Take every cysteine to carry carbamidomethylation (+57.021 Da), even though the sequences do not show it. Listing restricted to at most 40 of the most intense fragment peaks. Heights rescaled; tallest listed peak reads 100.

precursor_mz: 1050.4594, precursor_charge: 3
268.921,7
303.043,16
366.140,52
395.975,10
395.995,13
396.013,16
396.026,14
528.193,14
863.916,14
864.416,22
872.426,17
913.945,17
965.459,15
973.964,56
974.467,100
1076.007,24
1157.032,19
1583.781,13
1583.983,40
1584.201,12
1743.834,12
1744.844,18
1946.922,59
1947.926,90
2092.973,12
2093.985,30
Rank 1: no peptide assigned
Measured neutral mass: 3148.356 Da

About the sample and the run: The sample was taken from Homo sapiens. Sample conditions: strain: U2OS; material: cells; genotype: stable HA-RelA expression; treatment: etoposide; dose: 50 µM; time: 30 min; medium: DMEM with 10% FBS; extract: anti-HA RelA immunoprecipitation, TiO2 phosphopeptide enrichment. The digest was prepared with trypsin. Fragment spectra were generated by HCD and measured on Q Exactive HF.